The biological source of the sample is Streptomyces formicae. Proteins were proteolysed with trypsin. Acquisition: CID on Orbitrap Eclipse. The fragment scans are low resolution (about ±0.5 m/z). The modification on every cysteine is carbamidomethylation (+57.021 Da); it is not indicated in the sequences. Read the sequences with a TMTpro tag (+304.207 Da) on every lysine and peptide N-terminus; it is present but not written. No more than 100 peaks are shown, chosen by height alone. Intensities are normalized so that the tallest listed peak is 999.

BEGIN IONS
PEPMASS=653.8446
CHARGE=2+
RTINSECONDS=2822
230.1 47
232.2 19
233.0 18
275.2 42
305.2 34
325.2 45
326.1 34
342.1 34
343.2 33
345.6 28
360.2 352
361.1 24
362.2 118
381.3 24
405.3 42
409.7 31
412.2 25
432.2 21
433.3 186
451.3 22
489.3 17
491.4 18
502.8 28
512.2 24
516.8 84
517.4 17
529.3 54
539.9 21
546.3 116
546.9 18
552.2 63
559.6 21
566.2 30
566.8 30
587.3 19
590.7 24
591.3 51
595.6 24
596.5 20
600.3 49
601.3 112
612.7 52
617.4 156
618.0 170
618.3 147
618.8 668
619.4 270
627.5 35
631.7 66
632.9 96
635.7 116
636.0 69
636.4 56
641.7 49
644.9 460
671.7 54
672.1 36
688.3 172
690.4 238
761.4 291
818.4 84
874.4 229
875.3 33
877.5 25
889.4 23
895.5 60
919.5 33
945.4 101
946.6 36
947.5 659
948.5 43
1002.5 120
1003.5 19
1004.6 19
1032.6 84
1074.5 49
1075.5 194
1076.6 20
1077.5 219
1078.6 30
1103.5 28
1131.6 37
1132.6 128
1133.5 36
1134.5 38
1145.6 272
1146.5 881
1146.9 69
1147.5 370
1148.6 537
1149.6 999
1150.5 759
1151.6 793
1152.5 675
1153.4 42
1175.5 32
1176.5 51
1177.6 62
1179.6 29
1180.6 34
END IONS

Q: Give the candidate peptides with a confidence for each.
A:
  GAWAAGEQGR [confident]

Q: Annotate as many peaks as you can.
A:
947.5 b7
644.9 prec-H2O 2+
360.2 y3
761.4 b5
619.4 b3
690.4 b4
874.4 y8
1075.5 b8
433.3 b2
688.3 y7
617.4 y6
1132.6 b9
362.2 b1
546.3 y5
601.3 b3-H2O
945.4 y9
818.4 b6
529.3 y5-NH3
591.3 a3
600.3 y6-NH3
948.5 b7 13C
405.3 a2
1133.5 b9 13C
946.6 y9 13C
919.5 a7
875.3 y8 13C
361.1 y3 13C
1076.6 b8 13C
232.2 y2
489.3 y4

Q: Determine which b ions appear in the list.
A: b1, b2, b3, b4, b5, b6, b7, b8 and b9.

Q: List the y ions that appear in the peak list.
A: y2, y3, y4, y5, y6, y7, y8 and y9.

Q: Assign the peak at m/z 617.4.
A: m/z 617.4 is due to y6, that is, the last 6 residues (AGEQGR), charge 1+.

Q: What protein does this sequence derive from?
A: Thioredoxin domain-containing protein (KY5_3878c, A0A291QBL1), residues 138 to 147.